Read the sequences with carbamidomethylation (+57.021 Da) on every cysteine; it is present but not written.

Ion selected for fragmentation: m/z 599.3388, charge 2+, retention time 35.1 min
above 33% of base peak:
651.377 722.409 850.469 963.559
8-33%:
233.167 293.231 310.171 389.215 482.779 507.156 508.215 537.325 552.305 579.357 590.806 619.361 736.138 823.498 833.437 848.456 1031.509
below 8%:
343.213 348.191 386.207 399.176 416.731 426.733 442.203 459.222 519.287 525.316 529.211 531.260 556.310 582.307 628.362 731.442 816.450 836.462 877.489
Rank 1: SFLQAVLEYK (confidence 90%)
Formula: C57H88N12O16
Monoisotopic mass: 1196.6441 Da
Intensity explained: 64%
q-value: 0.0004
Peaks accounted for: [(310.17, "y2"), (348.19, "b3"), (416.73, "y7-H2O++"), (459.22, "b4-NH3"), (552.31, "y4"), (590.81, "prec-NH3++"), (651.38, "y5"), (722.41, "y6"), (833.44, "y7-NH3"), (850.47, "y7"), (963.56, "y8")]

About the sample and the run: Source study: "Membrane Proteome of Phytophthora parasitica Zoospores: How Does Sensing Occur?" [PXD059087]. The sample originates from Phytophthora nicotianae. Recorded for this sample: material: zoospore flagella membrane fraction; time: zoospore stage; medium: V8 liquid medium, then 2% water agar for 7 days, zoospores released in water; extract: membrane-enriched (Mem-PER), SDS-PAGE gel band in-gel tryptic digest. Proteolytic enzyme: trypsin. The measurements were made on timsTOF Pro.